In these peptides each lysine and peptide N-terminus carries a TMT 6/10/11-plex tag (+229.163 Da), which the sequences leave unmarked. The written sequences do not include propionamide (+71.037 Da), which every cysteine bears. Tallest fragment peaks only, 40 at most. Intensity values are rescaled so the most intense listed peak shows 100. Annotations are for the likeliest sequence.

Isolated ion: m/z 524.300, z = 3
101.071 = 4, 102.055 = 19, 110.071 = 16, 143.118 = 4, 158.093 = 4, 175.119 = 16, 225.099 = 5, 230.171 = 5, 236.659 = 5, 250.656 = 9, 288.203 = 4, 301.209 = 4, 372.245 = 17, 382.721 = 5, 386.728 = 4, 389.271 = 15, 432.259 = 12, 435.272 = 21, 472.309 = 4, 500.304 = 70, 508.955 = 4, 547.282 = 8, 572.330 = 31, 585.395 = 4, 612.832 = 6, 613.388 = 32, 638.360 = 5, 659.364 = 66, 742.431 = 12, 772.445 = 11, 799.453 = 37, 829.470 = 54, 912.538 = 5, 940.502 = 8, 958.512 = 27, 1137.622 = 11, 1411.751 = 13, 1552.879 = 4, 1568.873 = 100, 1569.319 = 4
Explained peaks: [(175.12, "y1 +R"), (288.20, "y2 +L"), (435.27, "y3 +F"), (572.33, "y4 +H"), (659.36, "y5 +S"), (772.45, "y6 +L"), (386.73, "y6++"), (829.47, "y7 +G"), (958.51, "y8 +Q[Deamidated]"), (301.21, "b1 +A"), (372.25, "b2 +A"), (500.30, "b3 +Q"), (613.39, "b4 +L"), (742.43, "b5 +Q[Deamidated]"), (799.45, "b6 +G"), (912.54, "b7 +L"), (158.09, "y1-NH3"), (940.50, "y8-H2O"), (472.31, "a3"), (585.40, "a4"), (225.10, "internal-SH"), (101.07, "Q immonium"), (110.07, "H immonium"), (230.17, "intact tag")]
Ranked matches:
- AAQLQ[Deamidated]GLSHFLR (99%)
Molecular formula: C68[13C]4H116N19[15N]O19
Bonds covered: 11 of 11
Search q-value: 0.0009
Measured neutral mass: 1569.878 Da
Residues the ladder does not order: none

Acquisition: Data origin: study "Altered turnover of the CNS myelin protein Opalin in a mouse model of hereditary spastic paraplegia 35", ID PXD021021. Sample species: Mus musculus. The study asks how loss of fatty acid 2-hydroxylase (FA2H), the cause of spastic paraplegia 35, changes the protein make-up of central nervous system myelin. Brain myelin from wild-type and FA2H knockout mice aged 6, 13 and 17 months was compared by TMT-labelled quantitative proteomics. Recorded for this sample: material: brain myelin; mixed conditions: wild type and FA2H knockout at 6, 13 and 17 months. Proteolysis: trypsin. Spectra from LTQ Orbitrap Velos. The peak lists were processed by MaxQuant, which moves fragments of known charge to their 1+ m/z.